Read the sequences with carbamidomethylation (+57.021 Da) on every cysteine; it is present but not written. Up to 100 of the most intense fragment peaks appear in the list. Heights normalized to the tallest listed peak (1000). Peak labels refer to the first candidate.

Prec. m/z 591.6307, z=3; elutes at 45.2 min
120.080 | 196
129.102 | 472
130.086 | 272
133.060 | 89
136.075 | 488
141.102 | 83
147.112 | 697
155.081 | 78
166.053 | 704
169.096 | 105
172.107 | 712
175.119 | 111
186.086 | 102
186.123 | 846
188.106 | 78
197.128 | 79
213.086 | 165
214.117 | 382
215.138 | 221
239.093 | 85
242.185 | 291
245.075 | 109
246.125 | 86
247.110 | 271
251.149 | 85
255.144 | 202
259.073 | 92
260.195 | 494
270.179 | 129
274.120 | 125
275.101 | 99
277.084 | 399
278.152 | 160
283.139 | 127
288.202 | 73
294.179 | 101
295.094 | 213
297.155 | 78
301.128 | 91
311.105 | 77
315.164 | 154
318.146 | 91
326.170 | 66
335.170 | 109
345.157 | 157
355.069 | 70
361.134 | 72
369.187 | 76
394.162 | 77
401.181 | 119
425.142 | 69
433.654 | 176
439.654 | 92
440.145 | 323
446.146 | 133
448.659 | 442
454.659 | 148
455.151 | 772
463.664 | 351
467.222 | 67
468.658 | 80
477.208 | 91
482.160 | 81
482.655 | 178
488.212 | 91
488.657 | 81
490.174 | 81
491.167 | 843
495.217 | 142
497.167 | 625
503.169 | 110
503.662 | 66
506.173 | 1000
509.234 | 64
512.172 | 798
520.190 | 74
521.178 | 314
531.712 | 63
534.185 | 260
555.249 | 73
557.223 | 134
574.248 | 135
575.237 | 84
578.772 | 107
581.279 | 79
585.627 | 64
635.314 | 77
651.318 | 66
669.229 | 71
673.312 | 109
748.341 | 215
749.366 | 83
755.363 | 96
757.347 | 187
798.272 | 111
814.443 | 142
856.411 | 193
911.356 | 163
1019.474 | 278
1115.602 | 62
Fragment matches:
- y1-H2O, 129.102
- y1-NH3, 130.086
- immonium Y, 136.075
- y1, 147.112
- y2-H2O, 242.185
- b2, 245.075
- y2, 260.195
- a4, 467.222
- b4-H2O, 477.208
- b4, 495.217
- precursor-H2O+++, 585.627
- b11++, 651.318
- b13-H2O++, 748.341
- b13++, 757.347
- y7, 814.443
- y10, 1115.602
Possible identities:
1. EN[Deamidated]LHYTTVADRPDIK, probability 80%
Measured neutral mass: 1771.870 Da

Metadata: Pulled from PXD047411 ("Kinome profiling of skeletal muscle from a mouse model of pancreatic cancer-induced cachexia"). This sample is of Mus musculus origin. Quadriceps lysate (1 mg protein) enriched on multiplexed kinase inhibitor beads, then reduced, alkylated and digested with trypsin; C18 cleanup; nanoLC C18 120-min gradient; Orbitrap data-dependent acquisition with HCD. The digestion used trypsin. Data were collected with HCD fragmentation on Q Exactive HF.